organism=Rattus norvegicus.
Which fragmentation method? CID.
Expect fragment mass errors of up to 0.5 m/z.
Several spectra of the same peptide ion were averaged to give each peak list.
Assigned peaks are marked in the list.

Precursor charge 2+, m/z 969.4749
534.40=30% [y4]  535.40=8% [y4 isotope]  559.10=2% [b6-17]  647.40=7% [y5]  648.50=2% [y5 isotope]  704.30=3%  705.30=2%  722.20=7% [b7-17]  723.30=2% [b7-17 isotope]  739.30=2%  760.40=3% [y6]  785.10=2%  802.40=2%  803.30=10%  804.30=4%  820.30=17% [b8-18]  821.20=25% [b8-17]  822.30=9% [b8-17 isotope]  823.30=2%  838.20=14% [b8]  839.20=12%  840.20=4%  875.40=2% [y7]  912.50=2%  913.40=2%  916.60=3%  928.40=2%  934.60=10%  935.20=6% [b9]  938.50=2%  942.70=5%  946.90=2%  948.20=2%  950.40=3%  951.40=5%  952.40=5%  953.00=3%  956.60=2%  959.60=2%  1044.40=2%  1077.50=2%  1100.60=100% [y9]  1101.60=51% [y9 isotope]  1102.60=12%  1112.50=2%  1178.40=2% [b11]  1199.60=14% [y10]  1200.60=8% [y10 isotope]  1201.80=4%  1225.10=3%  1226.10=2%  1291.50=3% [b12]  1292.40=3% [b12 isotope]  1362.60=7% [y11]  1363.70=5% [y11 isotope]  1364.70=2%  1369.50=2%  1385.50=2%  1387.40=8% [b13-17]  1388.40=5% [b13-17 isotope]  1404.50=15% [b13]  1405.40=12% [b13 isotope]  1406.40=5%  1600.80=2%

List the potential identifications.
NGEGSMYVPQDLLPVYR
Conf.: firm
Runners-up: none in contention

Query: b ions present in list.
b8, b9, b11, b12 and b13.

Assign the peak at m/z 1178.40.
m/z 1178.40 is b11: the first 11 residues (NGEGSMYVPQD), charge 1+.

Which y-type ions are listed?
y4, y5, y6, y7, y9, y10 and y11.

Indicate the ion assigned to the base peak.
The signal at m/z 1100.60 is annotated y9: the last 9 residues (PQDLLPVYR), charge 1+.